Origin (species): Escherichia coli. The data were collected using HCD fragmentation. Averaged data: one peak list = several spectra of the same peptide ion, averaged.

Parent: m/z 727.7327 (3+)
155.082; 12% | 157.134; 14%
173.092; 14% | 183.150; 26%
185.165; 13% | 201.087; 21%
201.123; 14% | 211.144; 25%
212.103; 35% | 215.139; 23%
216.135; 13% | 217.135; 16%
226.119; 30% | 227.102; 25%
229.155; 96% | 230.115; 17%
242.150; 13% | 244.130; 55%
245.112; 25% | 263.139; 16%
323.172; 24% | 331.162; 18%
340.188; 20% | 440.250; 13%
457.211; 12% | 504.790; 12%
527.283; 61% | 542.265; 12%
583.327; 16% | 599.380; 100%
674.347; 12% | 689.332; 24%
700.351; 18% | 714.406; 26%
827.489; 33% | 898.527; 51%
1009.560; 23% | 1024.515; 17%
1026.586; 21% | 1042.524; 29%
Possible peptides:
#1 EAVSKPLMDALQAIDPELLK	probable
Calculated monoisotopic mass: 2180.1763 Da; Cleavages seen: 7 of 19; Stretches of unproven order: E1-A2, V3-A10, P16-K20
Peak assignments:
| m/z | ion |
|---|---|
| 599.38 | y5 |
| 898.53 | y8 |
| 827.49 | y7 |
| 1042.52 | b10 |
| 714.41 | y6 |
| 1009.56 | y9-NH3 |
| 201.09 | b2 |
| 1026.59 | y9 |
| 340.19 | PEL internal |
| 1024.52 | b10-H2O |
| 173.09 | a2 |
| 457.21 | PLMD internal |
| 504.79 | y9-H2O++ |